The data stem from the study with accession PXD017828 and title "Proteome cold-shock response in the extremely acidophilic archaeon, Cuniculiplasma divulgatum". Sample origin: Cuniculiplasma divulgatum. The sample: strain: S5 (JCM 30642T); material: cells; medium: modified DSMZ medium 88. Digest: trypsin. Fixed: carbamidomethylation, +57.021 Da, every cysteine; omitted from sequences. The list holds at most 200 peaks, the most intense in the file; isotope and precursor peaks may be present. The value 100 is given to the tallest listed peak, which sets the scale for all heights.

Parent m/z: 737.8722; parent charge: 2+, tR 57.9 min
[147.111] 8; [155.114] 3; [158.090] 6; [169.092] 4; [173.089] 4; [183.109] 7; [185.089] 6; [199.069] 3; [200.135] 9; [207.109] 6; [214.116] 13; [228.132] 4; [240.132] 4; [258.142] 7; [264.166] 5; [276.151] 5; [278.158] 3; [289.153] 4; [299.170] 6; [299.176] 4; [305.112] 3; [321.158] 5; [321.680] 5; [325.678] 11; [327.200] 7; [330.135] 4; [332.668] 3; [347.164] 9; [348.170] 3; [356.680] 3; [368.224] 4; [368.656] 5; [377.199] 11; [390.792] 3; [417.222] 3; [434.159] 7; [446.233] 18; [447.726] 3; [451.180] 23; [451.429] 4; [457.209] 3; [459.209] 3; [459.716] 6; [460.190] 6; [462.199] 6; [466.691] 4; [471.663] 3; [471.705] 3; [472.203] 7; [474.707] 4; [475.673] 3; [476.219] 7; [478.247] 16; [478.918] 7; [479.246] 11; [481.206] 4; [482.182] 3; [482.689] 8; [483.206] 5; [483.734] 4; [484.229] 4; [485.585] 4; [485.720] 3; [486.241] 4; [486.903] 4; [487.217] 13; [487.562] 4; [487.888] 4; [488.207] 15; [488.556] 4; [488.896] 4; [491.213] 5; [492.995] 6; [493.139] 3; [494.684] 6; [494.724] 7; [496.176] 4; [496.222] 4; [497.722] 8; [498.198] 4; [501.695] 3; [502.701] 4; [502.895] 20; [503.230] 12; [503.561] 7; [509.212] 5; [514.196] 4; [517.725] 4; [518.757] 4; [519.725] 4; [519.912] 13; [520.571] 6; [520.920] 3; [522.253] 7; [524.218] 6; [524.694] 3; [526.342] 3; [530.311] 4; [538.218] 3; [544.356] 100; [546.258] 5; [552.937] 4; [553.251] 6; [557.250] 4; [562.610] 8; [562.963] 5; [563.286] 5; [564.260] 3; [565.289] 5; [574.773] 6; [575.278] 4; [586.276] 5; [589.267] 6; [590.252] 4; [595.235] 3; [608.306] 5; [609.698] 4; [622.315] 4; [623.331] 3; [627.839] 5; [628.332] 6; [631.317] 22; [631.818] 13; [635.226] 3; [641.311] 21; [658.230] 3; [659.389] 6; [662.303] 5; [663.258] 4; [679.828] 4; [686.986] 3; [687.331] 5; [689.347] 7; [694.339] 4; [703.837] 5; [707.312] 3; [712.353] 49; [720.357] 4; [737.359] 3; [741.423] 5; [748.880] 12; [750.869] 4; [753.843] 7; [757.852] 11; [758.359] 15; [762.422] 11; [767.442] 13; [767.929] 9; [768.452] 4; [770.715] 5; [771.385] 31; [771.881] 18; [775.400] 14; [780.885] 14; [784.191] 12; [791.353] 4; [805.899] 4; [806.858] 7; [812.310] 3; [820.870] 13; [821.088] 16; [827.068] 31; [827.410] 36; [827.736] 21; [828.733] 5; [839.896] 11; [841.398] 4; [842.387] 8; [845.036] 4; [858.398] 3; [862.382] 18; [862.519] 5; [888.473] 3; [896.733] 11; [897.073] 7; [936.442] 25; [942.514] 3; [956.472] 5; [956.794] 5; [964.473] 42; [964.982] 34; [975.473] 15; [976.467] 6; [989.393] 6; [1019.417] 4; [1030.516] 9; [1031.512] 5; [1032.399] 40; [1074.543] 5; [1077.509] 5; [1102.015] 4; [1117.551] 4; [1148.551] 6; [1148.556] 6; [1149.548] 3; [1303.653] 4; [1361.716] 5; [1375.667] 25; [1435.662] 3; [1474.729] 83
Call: VNLAETLAYTTEK, carrying a sodium ion in place of a proton (+21.982 Da) at an undetermined site
Certainty: 0.90
Source protein: Chaperone protein DnaK (dnaK, A0A1N5UXW8)
Ion assignments: precursor at 1474.729; y6 at 712.353; y12 at 1375.667; y11 2+ at 631.317; y5 at 641.311; y4 at 478.247; b2 at 214.116; y11 2+ isotope at 631.818; y3 at 377.199; y4 isotope at 479.246; y1 at 147.111; b3 at 327.200; y2-H2O at 258.142; y10 2+ at 574.773; y10 at 1148.551; y2 at 276.151; y9 at 1077.509; y10 2+ isotope at 575.278; y6-H2O at 694.339; y11-H2O 2+ at 622.315; y12-NH3 2+ at 679.828; y6 2+ at 356.680; y10 isotope at 1149.548